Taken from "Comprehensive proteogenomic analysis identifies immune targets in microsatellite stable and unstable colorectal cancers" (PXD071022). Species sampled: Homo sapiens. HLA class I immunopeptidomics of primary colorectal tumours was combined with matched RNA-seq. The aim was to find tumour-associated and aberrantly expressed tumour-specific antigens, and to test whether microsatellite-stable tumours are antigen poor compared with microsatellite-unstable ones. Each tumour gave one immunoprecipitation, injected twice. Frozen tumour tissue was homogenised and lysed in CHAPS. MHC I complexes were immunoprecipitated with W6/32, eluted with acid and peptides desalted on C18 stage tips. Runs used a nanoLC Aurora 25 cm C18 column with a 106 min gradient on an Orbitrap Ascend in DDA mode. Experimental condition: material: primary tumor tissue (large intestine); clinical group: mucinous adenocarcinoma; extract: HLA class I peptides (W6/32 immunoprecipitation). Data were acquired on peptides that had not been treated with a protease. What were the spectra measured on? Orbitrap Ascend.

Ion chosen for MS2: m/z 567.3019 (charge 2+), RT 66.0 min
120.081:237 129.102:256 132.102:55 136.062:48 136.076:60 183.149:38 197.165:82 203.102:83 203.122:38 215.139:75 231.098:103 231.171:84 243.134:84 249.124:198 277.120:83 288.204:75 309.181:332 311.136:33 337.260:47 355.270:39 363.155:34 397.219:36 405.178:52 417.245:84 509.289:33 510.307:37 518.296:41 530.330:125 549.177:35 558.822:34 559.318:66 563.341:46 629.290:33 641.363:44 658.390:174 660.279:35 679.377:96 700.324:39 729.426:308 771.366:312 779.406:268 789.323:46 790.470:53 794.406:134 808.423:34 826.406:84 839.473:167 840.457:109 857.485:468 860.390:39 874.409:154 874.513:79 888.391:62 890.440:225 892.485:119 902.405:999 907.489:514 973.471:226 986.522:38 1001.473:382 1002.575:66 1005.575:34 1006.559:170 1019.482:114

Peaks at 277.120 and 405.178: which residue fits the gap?
Gap 128.058: glutamine (Q), residue mass 128.059.

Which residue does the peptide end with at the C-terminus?
Leucine or isoleucine, L/I.

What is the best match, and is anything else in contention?
FEQAQLERI
Certainty: 99%

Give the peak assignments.
120.081 [F immonium]; 132.102 [y1]; 249.124 [a2]; 277.120 [b2]; 288.204 [y2]; 405.178 [b3]; 417.245 [y3]; 530.330 [y4]; 641.363 [y5-NH3]; 658.390 [y5]; 700.324 [b6-NH3]; 729.426 [y6]; 839.473 [y7-H2O]; 840.457 [y7-NH3]; 857.485 [y7]; 986.522 [y8]
Likely also present: KVIDEIYRV (2+, m/z 567.83): 679.377 [y5]; 794.406 [y6]; 907.489 [y7]; 1006.559 [y8]